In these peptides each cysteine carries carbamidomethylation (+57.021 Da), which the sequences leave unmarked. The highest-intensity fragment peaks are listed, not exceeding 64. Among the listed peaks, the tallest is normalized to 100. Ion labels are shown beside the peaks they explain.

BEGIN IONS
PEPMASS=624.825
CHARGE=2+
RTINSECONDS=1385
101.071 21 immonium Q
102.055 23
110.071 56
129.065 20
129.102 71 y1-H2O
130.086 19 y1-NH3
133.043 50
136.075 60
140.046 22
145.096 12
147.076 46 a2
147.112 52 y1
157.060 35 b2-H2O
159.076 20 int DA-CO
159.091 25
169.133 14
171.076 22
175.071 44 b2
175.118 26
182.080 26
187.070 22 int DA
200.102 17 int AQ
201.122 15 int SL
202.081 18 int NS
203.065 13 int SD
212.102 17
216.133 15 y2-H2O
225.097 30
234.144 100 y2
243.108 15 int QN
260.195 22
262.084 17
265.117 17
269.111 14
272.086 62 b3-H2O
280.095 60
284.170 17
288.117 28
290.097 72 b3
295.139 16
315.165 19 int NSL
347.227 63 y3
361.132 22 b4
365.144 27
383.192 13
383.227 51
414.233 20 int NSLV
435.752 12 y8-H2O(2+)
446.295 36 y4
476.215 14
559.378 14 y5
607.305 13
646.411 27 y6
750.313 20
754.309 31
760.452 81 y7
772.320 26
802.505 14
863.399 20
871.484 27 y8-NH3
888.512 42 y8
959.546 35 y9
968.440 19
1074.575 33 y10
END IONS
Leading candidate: SSDAQNSLVISK
ID confidence: 99%
Close rivals: none close
Mods: none
Elemental formula: C51H89N15O21
Explained intensity: 56%
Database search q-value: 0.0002
Termini: one end was not made by the enzyme
Residues whose order the peaks leave open: none

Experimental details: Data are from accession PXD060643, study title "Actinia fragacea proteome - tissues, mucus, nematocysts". The sample material stems from Actinia fragacea. Recorded for this sample: extract: SDT buffer protein extract, trypsin digest. The proteins had been digested by trypsin. Which instrument? Q Exactive HF.